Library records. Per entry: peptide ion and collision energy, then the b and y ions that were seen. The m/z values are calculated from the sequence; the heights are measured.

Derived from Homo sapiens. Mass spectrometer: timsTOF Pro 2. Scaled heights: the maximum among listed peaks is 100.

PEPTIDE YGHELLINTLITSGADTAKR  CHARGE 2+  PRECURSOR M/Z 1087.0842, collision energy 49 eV
• 475.299=100 (y4)
• 487.194=63 (b4)
• 600.278=38 (b5)
• 713.362=29 (b6)
• 718.384=24 (y7)
• 805.416=80 (y8)
• 826.446=52 (b7)
• 906.464=50 (y9)
• 1019.548=10 (y10)
• 1154.620=10 (b10)
• 1267.704=11 (b11)
• 1573.891=21 (y15)

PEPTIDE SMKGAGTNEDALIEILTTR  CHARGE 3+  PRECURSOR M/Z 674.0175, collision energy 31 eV
• 377.214=69 (y3)
• 438.698=7 (b9^2)
• 475.233=29 (b5)
• 490.298=59 (y4)
• 496.211=26 (b10^2)
• 531.730=28 (b11^2)
• 532.255=6 (b6)
• 588.272=41 (b12^2)
• 603.382=54 (y5)
• 633.302=29 (b7)
• 709.335=26 (b14^2)
• 732.425=100 (y6)
• 747.345=16 (b8)
• 845.509=39 (y7)
• 872.943=6 (b17^2)
• 958.593=44 (y8)
• 991.415=6 (b10)
• 1029.630=6 (y9)
• 1062.452=6 (b11)
• 1144.657=22 (y10)
• 1175.536=16 (b12)

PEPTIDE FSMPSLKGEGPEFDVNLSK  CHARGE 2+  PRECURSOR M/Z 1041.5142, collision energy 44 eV
• 234.145=52 (y2)
• 461.272=21 (y4)
• 550.233=22 (b5)
• 560.340=49 (y5)
• 663.317=9 (b6)
• 791.412=22 (b7)
• 822.436=23 (y7)
• 848.433=33 (b8)
• 977.476=9 (b9)
• 1034.498=80 (b10)
• 1048.531=39 (y9)
• 1105.552=61 (y10)
• 1291.616=21 (y12)
• 1419.711=100 (y13)
• 1522.688=28 (b14)
• 1621.757=11 (b15)

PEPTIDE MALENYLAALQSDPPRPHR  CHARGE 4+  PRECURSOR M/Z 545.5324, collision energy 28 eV
• 316.169=29 (b3)
• 331.696=23 (y5^2)
• 380.222=100 (y6^2)
• 409.231=23 (y3)
• 445.212=48 (b4)
• 481.252=25 (y8^2)
• 545.281=22 (y9^2)
• 559.254=42 (b5)
• 601.823=33 (y10^2)
• 637.342=62 (y11^2)
• 662.385=7 (y5)
• 672.860=18 (y12^2)
• 722.318=20 (b6)
• 759.437=48 (y6)
• 867.955=24 (y15^2)